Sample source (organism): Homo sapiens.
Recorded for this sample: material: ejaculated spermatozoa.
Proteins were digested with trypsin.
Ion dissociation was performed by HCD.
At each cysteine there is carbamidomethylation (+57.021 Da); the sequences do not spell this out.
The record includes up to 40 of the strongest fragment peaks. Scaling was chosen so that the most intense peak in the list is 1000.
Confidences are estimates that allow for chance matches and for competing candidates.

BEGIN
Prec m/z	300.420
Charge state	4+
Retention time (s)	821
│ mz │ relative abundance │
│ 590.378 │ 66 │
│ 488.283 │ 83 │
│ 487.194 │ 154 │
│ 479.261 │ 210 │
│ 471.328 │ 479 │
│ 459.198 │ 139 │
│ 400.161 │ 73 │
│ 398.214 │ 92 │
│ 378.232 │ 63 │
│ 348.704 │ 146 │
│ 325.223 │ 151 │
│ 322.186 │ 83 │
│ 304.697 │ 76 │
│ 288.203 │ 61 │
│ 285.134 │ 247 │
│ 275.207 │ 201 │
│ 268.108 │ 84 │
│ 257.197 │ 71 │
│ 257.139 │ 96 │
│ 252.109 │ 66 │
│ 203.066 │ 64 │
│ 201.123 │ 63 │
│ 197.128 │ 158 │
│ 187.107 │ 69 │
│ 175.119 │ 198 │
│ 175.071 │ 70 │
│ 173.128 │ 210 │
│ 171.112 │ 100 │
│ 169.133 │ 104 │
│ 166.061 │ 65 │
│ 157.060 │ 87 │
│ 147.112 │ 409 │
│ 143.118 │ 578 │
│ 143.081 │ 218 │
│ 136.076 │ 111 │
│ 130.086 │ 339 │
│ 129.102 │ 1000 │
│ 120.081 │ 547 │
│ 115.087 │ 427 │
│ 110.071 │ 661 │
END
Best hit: AAVSDFHPVKK
Confidence: very high, 99%
Calculated monoisotopic mass: 1197.6506 Da; Backbone bonds with an ion: 7 of 10; Source protein: Dynein axonemal intermediate chain 3 (DNAI3, Q8IWG1); Species: Homo sapiens; Precursor neutral mass: 1197.651 Da; Order not fixed by the main ion series: S4-D5, P8-V9
Matched peaks:
- 147.112: y1+
- 275.207: y2+
- 471.328: y4+
- 304.697: y5++
- 378.232: y6++
- 479.261: y8++
- 143.081: b2+
- 129.102: y1-H2O+
- 130.086: y1-NH3+
- 257.197: y2-H2O+
- 115.087: a2+
- 143.118: int. AV-CO
- 169.133: int. PV-CO
- 171.112: int. AV
- 175.071: int. SD-CO
- 187.107: int. VS
- 197.128: int. PV
- 203.066: int. SD
- 257.139: int. FH-CO
- 285.134: int. FH
- 325.223: int. PVK
- 400.161: int. DFH
- 487.194: int. SDFH
- 110.071: H immonium
- 120.081: F immonium